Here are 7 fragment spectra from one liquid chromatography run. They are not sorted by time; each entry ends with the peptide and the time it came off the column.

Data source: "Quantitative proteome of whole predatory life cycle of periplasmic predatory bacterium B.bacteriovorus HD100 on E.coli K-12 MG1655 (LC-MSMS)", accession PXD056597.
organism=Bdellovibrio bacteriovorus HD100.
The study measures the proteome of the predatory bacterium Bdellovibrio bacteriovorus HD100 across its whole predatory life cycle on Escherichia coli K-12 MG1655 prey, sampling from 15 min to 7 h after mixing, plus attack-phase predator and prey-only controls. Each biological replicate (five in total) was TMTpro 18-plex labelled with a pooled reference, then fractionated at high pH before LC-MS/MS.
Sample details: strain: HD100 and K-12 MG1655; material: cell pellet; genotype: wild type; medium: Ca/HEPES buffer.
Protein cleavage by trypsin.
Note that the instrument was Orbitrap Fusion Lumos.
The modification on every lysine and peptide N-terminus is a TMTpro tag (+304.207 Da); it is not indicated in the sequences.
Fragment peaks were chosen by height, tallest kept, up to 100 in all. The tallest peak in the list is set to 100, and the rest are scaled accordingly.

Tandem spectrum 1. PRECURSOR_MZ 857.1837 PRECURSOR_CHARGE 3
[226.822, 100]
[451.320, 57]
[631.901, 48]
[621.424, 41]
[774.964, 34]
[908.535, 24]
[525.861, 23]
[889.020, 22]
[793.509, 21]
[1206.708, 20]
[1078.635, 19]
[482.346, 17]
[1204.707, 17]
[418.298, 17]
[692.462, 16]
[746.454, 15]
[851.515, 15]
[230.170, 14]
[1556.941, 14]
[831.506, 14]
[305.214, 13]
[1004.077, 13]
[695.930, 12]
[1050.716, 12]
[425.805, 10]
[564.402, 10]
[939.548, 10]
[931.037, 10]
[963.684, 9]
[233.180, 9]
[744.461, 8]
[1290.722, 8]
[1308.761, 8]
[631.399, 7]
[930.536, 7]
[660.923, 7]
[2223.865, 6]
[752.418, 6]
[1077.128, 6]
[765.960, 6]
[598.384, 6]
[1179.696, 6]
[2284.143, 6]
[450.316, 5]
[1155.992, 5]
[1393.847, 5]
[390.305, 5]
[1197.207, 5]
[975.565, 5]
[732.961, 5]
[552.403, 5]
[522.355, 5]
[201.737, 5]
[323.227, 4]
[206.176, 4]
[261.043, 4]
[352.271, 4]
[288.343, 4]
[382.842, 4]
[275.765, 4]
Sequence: IKISPDQTGIDTAGIK
Match probability: 0.99
Identified fragments: 305.214 cleaved tag, 390.305 a1, 418.298 b1, 425.805 b2++, 451.320 y1, 482.346 b3++, 525.861 b4++, 564.402 y2, 621.424 y3, 631.901 b6++, 692.462 y4, 695.930 b7++, 746.454 b8++, 765.960 b9-H2O++, 774.964 b9++, 793.509 y5, 831.506 b10++, 851.515 precursor-NH3+++, 889.020 b11++, 908.535 y6, 930.536 b12-H2O++, 931.037 b12-NH3++, 939.548 b12++, 963.684 b3, 1050.716 b4, 1078.635 y8, 1179.696 y9, 1290.722 y10-NH3
Retention time: 69.3 min

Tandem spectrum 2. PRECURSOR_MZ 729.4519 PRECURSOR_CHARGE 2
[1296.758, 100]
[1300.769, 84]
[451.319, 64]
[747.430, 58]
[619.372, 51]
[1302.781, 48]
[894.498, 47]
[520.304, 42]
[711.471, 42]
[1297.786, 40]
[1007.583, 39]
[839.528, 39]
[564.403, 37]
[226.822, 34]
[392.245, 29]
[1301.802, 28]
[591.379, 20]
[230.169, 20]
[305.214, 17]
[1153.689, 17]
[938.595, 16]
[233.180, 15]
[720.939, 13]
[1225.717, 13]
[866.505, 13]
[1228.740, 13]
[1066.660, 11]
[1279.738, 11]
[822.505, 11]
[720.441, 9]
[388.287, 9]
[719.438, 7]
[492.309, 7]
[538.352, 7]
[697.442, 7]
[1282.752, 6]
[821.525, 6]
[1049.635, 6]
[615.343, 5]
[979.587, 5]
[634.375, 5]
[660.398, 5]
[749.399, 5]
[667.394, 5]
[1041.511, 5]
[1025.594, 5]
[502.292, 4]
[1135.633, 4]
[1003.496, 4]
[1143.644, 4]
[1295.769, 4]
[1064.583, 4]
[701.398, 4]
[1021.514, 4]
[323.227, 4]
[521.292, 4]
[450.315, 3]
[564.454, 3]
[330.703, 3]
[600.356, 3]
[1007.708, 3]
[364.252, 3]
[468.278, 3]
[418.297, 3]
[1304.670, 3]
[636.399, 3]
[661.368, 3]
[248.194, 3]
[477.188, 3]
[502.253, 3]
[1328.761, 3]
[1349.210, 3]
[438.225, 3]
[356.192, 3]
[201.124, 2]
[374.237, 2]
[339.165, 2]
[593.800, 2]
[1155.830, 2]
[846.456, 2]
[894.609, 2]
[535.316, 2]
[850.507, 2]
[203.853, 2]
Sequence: SQVQFLK
Match probability: 0.99
Identified fragments: 305.214 cleaved tag, 356.192 internal-QVQ, 364.252 a1, 392.245 b1, 451.319 y1, 492.309 a2, 502.292 b2-H2O, 520.304 b2, 564.403 y2, 591.379 a3, 619.372 b3, 711.471 y3, 719.438 a4, 720.441 precursor-H2O++, 720.939 precursor-NH3++, 747.430 b4, 822.505 y4-NH3, 839.528 y4, 866.505 a5, 894.498 b5, 938.595 y5, 979.587 a6, 1007.583 b6, 1049.635 y6-NH3, 1066.660 y6
Retention time: 63.4 min

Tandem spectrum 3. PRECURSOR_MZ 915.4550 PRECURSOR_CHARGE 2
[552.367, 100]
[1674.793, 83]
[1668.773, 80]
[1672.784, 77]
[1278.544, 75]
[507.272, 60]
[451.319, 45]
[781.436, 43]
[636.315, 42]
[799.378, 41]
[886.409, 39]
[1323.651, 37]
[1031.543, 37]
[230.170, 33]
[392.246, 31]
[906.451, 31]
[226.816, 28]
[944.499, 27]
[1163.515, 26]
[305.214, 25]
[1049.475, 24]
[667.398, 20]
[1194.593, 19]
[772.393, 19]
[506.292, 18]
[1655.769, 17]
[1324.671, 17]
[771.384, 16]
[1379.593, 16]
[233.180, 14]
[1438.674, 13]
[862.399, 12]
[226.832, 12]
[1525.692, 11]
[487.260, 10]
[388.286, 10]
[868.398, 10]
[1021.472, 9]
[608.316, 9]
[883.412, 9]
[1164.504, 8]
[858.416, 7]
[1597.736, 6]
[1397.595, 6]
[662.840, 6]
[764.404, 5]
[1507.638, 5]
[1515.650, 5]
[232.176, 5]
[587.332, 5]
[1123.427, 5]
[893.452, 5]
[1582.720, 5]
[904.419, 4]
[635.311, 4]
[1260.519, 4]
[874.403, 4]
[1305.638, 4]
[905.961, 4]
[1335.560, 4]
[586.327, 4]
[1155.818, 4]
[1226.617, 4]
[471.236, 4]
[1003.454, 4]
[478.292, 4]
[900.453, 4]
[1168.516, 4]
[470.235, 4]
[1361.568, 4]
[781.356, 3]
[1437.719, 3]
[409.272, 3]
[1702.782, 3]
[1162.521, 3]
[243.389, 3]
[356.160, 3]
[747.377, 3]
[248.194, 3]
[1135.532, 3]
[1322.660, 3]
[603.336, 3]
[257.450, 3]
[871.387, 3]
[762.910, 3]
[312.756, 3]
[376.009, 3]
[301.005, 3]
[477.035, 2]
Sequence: SDEYSYNDTK
Match probability: 0.99
Identified fragments: 305.214 cleaved tag, 392.246 b1, 451.319 y1, 507.272 b2, 552.367 y2, 608.316 a3, 636.315 b3, 667.398 y3, 764.404 y4-NH3, 771.384 a4, 781.436 y4, 799.378 b4, 858.416 a5, 868.398 b5-H2O, 886.409 b5, 906.451 precursor-H2O++, 944.499 y5, 1021.472 a6, 1049.475 b6, 1163.515 b7, 1194.593 y7, 1278.544 b8, 1305.638 y8-H2O, 1361.568 b9-H2O, 1379.593 b9, 1438.674 y9
Apparently also in the isolation window: SNPPLQDGEVPTNR [z=2] - 487.260 y4, 506.292 b2, 586.327 y5, 772.393 y7, 1322.660 y12
Retention time: 43.9 min

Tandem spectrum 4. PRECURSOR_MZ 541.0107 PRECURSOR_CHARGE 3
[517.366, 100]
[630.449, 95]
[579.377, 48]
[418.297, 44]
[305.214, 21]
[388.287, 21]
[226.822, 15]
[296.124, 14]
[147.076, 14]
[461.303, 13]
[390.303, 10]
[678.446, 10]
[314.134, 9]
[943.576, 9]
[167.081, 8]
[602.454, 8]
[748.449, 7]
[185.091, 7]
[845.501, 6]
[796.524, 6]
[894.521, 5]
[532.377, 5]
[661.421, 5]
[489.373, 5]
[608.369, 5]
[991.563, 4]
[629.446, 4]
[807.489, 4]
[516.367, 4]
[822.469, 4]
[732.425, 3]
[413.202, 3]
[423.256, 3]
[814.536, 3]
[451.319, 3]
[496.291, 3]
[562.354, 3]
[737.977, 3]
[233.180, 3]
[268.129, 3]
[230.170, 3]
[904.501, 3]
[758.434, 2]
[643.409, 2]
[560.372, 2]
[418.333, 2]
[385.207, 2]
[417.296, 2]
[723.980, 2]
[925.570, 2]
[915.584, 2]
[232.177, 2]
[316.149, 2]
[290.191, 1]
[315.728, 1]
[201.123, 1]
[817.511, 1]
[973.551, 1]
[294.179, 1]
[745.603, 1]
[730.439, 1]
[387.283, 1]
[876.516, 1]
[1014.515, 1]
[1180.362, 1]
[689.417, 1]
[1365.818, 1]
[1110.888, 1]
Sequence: IVIPSEVKQ
Match probability: 0.99
Identified fragments: 147.076 y1, 167.081 internal-PS-H2O, 185.091 internal-PS, 290.191 y2++, 296.124 internal-PSE-H2O, 305.214 cleaved tag, 314.134 internal-PSE, 316.149 internal-SEV, 390.303 a1, 413.202 internal-PSEV, 418.297 b1, 489.373 a2, 496.291 y6++, 517.366 b2, 532.377 internal-VK, 562.354 y2-NH3, 579.377 y2, 602.454 a3, 630.449 b3, 661.421 y3-NH3, 678.446 y3, 737.977 b8++, 748.449 internal-SEVK, 796.524 b5-H2O, 807.489 y4, 814.536 b5, 845.501 internal-PSEVK, 876.516 y5-H2O, 894.521 y5, 915.584 a6, 925.570 b6-H2O, 943.576 b6, 991.563 y6
Retention time: 68.8 min

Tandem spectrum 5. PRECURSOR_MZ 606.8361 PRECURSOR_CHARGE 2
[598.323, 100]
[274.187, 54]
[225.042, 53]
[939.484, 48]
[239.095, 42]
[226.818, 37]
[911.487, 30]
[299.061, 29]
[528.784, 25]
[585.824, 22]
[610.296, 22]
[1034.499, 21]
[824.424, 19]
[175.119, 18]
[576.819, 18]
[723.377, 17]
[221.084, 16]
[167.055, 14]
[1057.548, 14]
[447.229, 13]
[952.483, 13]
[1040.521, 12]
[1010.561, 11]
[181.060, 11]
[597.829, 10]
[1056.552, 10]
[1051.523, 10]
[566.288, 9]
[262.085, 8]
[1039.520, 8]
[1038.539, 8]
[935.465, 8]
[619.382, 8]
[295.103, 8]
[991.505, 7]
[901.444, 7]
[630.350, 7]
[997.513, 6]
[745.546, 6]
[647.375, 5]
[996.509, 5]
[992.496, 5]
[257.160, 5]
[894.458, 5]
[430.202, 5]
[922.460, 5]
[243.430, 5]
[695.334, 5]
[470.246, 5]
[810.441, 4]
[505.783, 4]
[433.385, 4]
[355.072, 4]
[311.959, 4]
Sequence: GREYEVR
Match probability: 0.90
Identified fragments: 175.119 y1, 257.160 y2-NH3, 274.187 y2, 470.246 b5++, 566.288 y4, 597.829 precursor-H2O++, 598.323 precursor-NH3++, 619.382 a3, 630.350 b3-NH3, 647.375 b3, 695.334 y5, 810.441 b4, 911.487 a5, 922.460 b5-NH3, 939.484 b5, 1010.561 a6, 1038.539 b6
Retention time: 28.4 min

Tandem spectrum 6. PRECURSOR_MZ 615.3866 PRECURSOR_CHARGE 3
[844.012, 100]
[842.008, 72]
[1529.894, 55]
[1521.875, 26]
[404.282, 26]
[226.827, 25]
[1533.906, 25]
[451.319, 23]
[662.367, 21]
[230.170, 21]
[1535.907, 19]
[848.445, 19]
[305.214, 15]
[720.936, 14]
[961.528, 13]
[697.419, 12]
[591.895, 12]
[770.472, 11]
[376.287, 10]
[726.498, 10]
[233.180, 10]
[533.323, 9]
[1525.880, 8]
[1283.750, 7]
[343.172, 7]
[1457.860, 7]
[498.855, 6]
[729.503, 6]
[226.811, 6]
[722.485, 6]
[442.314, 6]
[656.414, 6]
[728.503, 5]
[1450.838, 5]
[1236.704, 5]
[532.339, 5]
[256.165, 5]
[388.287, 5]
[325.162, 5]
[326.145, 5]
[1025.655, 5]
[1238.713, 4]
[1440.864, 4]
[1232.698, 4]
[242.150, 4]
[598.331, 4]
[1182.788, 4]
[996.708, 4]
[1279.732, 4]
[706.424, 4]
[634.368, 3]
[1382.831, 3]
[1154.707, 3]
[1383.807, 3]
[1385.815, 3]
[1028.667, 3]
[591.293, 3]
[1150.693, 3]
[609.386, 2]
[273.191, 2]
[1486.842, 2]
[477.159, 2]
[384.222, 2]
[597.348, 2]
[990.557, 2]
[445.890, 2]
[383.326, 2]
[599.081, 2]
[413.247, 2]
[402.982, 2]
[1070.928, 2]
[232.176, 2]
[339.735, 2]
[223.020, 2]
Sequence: VEEWIKK
Match probability: 0.99
Identified fragments: 305.214 cleaved tag, 376.287 a1, 404.282 b1, 442.314 y2++, 451.319 y1, 498.855 y3++, 533.323 b2, 591.895 y4++, 609.386 precursor-H2O+++, 634.368 a3, 656.414 y5++, 662.367 b3, 697.419 b6++, 720.936 y6++, 848.445 b4, 961.528 b5, 996.708 y3, 1182.788 y4, 1440.864 y6
Retention time: 68.3 min

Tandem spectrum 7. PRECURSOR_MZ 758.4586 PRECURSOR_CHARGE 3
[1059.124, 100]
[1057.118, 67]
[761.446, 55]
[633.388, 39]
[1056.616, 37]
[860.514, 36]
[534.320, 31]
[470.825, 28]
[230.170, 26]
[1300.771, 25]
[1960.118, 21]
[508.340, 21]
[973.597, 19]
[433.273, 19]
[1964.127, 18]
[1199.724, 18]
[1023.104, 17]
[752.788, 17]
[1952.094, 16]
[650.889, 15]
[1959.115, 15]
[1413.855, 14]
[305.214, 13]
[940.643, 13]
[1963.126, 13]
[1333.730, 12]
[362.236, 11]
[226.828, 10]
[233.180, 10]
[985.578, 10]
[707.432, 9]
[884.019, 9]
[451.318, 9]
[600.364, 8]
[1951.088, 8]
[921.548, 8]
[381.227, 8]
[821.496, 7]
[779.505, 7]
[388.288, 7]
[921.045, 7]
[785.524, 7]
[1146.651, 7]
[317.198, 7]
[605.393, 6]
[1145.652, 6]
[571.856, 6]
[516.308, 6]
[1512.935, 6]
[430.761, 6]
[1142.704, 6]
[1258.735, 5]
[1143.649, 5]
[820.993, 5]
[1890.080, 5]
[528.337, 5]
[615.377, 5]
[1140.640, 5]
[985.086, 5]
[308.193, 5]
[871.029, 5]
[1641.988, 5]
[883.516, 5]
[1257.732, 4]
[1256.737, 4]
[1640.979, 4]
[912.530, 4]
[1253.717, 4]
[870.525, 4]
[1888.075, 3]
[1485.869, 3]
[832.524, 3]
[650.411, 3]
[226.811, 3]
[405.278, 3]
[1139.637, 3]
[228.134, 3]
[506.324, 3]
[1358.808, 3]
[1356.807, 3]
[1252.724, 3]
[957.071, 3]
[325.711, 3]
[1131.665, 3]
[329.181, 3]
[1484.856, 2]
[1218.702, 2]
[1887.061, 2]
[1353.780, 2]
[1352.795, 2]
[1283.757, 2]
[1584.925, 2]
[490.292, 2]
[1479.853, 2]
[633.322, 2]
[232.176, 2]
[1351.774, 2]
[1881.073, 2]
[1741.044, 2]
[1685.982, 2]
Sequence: GATVQVITGSDKGK
Match probability: 0.99
Identified fragments: 228.134 internal-VQ, 305.214 cleaved tag, 329.181 internal-TVQ, 362.236 b1, 405.278 a2, 433.273 b2, 451.318 y1, 470.825 y3++, 506.324 a3, 508.340 y2, 516.308 b3-H2O, 528.337 y4++, 534.320 b3, 571.856 y5++, 600.364 y6++, 605.393 a4, 615.377 b4-H2O, 633.388 b4, 650.889 y7++, 707.432 y8++, 752.788 precursor-NH3+++, 761.446 b5, 820.993 y10++, 821.496 y10++ iso1, 832.524 a6, 860.514 b6, 870.525 y11++, 871.029 y11++ iso1, 883.516 b12++, 884.019 b12++ iso1, 912.530 y12-NH3++, 921.045 y12++, 921.548 y12++ iso1, 940.643 y3, 973.597 b7, 1131.665 b9, 1142.704 y5, 1199.724 y6, 1218.702 b10, 1300.771 y7, 1333.730 b11, 1413.855 y8, 1512.935 y9, 1640.979 y10, 1641.988 y10 iso1
Retention time: 55.9 min